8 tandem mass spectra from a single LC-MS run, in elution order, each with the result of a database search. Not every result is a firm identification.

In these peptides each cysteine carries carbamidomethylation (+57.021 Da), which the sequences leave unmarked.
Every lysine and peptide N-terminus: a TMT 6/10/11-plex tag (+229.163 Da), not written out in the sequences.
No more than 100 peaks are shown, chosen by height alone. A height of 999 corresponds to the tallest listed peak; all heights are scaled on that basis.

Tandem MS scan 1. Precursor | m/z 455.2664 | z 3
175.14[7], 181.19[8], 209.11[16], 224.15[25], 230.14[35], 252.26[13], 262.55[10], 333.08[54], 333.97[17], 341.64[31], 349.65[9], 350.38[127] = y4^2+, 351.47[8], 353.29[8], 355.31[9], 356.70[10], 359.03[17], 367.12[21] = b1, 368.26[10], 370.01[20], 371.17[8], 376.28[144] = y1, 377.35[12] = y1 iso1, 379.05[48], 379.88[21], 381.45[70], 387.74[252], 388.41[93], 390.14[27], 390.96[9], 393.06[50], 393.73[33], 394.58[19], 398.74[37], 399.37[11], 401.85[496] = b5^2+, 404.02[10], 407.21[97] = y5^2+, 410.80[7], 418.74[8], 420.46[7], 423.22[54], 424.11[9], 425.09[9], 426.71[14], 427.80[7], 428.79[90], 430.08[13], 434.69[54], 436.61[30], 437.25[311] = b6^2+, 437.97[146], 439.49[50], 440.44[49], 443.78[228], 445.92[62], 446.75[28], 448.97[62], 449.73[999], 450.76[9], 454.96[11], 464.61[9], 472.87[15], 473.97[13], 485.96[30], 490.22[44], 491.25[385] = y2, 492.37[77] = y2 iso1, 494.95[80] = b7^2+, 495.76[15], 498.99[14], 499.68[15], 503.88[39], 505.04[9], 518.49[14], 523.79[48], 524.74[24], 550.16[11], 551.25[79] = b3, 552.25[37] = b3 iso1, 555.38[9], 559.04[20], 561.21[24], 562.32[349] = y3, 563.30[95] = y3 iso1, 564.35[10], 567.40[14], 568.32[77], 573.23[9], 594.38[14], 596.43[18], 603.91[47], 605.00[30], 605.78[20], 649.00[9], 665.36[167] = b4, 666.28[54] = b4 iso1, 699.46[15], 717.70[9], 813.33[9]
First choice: HAINHAN(+0.98)K
Confidence: secure
Modified residues: deamidation on N7

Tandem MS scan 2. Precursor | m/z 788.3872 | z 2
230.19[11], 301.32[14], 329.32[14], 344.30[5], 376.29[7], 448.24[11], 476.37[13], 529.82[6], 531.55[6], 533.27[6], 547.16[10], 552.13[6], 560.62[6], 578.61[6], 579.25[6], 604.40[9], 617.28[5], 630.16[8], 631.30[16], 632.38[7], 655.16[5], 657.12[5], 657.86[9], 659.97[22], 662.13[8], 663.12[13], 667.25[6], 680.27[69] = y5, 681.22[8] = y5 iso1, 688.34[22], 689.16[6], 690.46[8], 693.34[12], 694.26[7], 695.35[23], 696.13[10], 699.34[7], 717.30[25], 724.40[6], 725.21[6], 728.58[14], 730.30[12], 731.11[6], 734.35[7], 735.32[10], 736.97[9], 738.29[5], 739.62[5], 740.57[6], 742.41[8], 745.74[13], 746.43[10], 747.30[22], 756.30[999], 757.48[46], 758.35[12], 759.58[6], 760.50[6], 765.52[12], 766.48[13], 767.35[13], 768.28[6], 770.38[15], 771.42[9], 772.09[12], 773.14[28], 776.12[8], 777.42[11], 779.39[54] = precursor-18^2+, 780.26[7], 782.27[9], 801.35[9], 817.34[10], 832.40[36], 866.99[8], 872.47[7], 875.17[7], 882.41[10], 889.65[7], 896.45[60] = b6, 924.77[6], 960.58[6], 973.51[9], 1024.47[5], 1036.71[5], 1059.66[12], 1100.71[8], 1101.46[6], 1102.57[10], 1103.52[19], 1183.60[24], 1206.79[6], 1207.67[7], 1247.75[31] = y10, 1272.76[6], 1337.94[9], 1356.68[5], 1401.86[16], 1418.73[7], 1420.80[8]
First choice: VFAM(+15.99)SDQTFER
Confidence: favoured

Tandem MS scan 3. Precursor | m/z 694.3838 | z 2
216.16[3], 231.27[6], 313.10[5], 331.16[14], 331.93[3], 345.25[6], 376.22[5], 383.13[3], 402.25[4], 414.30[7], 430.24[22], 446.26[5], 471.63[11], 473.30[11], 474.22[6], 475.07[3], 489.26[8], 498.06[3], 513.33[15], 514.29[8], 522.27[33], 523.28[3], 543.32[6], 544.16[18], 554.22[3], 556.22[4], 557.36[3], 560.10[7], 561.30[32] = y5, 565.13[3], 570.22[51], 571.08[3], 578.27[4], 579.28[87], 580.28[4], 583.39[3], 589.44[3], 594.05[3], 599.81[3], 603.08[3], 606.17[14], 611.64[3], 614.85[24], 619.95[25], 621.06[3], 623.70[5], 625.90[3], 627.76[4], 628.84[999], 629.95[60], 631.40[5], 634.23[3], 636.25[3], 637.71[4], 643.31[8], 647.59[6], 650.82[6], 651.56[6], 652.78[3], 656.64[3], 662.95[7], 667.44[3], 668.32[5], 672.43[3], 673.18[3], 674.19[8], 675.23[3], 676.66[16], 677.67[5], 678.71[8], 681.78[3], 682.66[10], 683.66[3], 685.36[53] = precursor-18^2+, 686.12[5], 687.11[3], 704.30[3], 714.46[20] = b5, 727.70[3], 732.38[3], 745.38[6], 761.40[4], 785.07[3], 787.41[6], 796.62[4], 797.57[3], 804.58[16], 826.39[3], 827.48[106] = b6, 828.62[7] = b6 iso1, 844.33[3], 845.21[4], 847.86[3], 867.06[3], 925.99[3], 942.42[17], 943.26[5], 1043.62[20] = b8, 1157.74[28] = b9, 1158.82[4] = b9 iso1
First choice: GLNEAIDTNVL
Confidence: probable
Modified residues: only the fixed ones
Specificity: one end was not made by the enzyme

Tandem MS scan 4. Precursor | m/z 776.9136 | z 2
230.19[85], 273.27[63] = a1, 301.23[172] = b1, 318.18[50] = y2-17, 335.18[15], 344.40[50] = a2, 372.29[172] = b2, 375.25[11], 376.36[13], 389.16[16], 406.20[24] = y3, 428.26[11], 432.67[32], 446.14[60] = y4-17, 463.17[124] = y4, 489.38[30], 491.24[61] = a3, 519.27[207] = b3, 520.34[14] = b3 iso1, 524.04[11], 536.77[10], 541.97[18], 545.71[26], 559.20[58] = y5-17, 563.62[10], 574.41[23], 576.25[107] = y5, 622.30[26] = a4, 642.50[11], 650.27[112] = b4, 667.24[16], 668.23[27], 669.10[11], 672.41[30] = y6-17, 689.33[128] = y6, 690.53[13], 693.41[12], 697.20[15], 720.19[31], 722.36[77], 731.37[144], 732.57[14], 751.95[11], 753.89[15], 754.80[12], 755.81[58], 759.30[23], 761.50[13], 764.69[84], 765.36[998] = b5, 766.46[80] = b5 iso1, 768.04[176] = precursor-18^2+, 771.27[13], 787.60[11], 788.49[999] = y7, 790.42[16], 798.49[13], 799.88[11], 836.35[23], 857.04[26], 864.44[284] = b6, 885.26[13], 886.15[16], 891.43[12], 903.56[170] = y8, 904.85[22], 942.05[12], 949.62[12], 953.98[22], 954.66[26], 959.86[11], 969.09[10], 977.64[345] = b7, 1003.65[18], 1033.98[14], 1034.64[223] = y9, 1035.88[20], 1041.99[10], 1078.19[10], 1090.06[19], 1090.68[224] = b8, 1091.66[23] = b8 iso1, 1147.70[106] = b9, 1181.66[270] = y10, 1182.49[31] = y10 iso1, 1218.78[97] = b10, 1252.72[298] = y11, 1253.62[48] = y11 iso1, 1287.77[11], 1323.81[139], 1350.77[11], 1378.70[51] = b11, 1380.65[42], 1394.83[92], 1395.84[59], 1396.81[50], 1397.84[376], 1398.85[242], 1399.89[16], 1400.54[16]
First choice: AAFMDVLLGACR
Confidence: secure
Modified residues: only the fixed ones
Specificity: one end was not made by the enzyme

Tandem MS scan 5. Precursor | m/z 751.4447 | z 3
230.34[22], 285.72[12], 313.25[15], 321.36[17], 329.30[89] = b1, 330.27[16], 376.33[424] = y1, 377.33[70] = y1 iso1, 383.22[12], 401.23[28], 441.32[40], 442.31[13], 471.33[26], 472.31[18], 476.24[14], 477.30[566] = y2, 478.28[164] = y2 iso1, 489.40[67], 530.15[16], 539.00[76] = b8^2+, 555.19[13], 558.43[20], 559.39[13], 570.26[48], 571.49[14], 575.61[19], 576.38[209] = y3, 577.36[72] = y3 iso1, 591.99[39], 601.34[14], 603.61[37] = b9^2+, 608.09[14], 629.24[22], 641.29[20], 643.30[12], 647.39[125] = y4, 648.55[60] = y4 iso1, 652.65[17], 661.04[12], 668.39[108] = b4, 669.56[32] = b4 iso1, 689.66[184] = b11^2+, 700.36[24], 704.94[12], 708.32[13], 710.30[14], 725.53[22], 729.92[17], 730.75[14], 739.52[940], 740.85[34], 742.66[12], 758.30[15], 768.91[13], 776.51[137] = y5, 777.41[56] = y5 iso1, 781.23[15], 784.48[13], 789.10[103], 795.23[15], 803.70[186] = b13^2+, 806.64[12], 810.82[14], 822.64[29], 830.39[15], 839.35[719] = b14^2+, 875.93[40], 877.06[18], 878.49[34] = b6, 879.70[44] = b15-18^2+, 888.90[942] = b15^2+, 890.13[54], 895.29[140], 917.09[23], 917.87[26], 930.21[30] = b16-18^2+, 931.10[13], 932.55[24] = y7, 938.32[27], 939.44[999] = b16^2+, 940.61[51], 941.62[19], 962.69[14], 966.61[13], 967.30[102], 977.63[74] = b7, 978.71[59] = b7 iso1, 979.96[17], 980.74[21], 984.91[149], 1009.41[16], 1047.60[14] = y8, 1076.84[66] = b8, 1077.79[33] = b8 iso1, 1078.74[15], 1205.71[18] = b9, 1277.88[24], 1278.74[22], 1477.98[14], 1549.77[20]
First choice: VPEIPLVVQ(+0.98)DGVEAVTK
Confidence: secure
Modified residues: deamidation on Q9

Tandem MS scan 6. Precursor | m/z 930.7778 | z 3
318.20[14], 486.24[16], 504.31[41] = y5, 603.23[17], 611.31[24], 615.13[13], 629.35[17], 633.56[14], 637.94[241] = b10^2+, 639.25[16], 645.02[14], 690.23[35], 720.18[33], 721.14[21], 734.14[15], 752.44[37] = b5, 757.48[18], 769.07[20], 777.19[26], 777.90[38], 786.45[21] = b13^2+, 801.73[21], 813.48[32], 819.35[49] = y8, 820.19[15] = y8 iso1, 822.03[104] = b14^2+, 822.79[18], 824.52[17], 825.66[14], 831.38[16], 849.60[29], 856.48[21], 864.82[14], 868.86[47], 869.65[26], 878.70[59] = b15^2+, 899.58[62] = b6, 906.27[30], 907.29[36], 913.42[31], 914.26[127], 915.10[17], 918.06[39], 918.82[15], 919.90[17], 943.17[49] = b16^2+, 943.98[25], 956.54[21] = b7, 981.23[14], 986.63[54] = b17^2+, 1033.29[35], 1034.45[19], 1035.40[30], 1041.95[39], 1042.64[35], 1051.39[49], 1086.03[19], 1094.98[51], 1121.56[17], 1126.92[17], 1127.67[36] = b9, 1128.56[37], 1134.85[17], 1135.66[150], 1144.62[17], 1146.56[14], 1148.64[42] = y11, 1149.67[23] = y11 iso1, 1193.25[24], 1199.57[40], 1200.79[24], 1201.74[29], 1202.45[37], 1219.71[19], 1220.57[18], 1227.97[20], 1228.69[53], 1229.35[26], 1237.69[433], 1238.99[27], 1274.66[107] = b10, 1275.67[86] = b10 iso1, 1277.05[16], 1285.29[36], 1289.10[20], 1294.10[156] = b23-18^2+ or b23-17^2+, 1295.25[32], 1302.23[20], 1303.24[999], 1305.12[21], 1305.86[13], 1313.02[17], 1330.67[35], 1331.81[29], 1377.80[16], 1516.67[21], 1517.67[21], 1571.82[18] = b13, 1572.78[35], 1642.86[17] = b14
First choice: YNSGTFGGNFPSLALESESVDAMPA
Confidence: probable
Modified residues: only the fixed ones
Specificity: one end was not made by the enzyme

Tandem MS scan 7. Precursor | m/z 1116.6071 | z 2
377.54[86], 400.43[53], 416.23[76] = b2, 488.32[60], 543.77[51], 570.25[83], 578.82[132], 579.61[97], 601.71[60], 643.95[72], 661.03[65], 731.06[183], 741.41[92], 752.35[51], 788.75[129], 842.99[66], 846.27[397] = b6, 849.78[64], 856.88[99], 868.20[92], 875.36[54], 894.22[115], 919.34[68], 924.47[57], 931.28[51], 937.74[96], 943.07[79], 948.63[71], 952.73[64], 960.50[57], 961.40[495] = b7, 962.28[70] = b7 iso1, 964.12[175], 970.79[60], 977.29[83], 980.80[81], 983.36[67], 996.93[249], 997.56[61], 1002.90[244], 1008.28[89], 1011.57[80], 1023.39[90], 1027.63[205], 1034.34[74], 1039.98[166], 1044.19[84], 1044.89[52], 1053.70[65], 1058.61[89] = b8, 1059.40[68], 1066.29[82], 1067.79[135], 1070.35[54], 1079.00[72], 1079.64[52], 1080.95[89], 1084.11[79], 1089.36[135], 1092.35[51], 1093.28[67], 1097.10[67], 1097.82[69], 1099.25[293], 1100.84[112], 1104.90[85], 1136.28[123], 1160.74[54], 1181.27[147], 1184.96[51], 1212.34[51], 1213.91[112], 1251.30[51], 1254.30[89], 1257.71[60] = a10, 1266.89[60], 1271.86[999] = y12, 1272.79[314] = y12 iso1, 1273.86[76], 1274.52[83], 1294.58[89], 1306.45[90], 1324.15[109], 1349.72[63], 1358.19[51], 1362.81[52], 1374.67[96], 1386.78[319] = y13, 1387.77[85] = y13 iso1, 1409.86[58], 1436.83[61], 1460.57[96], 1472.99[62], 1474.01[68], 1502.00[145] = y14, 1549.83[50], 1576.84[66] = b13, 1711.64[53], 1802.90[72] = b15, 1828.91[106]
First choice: SVSLDDDPLNSGFLLALAR
Confidence: probable
Modified residues: only the fixed ones
Specificity: one end was not made by the enzyme

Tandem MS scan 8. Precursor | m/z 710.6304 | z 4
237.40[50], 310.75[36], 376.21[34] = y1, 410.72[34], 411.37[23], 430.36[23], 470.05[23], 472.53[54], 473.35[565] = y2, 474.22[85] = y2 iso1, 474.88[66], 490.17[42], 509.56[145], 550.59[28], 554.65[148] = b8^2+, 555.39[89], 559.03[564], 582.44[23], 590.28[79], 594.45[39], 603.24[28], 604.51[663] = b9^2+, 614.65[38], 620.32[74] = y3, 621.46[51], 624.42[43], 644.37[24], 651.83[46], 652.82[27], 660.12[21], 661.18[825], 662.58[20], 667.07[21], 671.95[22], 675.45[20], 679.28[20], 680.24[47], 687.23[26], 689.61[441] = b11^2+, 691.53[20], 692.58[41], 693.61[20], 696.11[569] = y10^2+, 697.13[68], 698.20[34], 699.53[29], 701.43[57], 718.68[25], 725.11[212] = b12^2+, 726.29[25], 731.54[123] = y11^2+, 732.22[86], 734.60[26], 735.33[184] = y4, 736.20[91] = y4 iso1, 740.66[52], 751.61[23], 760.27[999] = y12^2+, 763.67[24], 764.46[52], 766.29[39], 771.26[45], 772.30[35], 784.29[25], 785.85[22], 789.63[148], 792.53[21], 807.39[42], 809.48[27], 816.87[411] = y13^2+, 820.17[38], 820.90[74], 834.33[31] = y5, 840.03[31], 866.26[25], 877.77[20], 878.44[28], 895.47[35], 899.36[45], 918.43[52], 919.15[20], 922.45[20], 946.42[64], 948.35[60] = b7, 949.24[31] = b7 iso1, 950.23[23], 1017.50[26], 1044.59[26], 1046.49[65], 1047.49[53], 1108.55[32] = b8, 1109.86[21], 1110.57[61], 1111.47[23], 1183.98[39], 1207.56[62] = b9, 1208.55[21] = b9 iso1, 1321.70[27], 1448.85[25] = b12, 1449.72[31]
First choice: DGTGFLQCVLGAPMIQSVDFPK isolated at M+1
Confidence: secure
Modified residues: only the fixed ones

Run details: The biological source of the sample is Paratrimastix pyriformis. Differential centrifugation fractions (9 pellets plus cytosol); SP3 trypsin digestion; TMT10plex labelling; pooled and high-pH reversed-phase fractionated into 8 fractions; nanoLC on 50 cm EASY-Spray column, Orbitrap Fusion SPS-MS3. Conditions of this sample: material: cells; tmt channels: differential centrifugation subcellular fractions (LOPIT). The peptides result from digestion with trypsin. These are CID spectra acquired on Orbitrap Fusion. Fragments were measured at unit resolution, so match them within 0.5 m/z.